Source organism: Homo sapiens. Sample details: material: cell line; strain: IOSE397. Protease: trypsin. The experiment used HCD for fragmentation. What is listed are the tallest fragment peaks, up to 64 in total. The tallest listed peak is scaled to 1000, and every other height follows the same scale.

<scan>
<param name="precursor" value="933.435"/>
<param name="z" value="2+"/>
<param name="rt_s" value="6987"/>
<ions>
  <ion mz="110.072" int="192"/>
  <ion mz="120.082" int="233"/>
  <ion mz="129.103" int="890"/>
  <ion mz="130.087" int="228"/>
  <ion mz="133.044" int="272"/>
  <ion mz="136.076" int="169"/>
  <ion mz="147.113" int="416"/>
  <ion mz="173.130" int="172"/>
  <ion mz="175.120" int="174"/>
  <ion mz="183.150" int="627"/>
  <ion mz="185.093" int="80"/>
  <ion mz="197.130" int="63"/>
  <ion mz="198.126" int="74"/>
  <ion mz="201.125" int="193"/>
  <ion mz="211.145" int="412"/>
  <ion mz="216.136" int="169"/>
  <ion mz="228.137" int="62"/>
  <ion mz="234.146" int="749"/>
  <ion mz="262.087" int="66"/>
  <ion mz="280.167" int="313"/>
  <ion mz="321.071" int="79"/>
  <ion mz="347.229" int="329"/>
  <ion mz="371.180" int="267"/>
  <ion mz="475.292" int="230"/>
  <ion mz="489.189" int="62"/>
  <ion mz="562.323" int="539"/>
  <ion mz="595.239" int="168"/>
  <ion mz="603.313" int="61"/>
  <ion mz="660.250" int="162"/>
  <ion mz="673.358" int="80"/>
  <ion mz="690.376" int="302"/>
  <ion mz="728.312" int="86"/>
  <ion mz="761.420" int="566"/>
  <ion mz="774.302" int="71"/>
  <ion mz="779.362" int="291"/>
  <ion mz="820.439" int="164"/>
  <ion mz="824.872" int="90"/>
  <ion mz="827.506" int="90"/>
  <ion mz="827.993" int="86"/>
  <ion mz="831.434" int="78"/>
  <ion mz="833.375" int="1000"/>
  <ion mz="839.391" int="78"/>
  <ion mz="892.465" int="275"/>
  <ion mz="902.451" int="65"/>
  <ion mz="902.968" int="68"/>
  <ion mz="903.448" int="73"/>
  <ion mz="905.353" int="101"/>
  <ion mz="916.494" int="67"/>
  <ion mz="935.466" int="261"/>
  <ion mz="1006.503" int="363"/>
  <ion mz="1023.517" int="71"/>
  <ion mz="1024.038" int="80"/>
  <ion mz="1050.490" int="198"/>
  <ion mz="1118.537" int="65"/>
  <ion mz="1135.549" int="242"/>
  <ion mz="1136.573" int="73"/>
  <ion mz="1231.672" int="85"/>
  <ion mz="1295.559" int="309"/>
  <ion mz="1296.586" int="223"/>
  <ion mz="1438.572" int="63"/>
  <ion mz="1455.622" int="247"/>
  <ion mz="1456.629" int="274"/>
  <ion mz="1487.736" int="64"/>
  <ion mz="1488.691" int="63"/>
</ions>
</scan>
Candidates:
#1 LSPLC(cam)C(cam)ENMAQSGAISK (very strong)
Mods: carbamidomethylation on C5 and carbamidomethylation on C6; Monoisotopic mass: 1864.8481 Da; Protein: Abnormal spindle-like microcephaly-associated protein (ASPM, Q8IZT6); Protein positions: 3282-3298; Precursor neutral mass: 1864.855 Da; Residues whose order the peaks leave open: L1-S2, P3-L4, G13-A14
Fragment ions: y1-H2O at 129.103; y1-NH3 at 130.087; imm. C(cam) at 133.044; y1 at 147.113; a2 at 173.130; internal-PL-CO at 183.150; internal-SP at 185.093; b2 at 201.125; internal-PL at 211.145; y2-H2O at 216.136; y2 at 234.146; b3-H2O at 280.167; internal-C(cam)C(cam) at 321.071; y3 at 347.229; y5 at 475.292; y6 at 562.323; internal-PLC(cam)C(cam)E at 660.250; y7-NH3 at 673.358; y7 at 690.376; y13²⁺ at 728.312; y8 at 761.420; y15-NH3²⁺ at 824.872; y15²⁺ at 833.375; y9 at 892.465; y10 at 1006.503; y11-NH3 at 1118.537; y11 at 1135.549; y12 at 1295.559; y13-NH3 at 1438.572; y13 at 1455.622; y13 isotope at 1456.629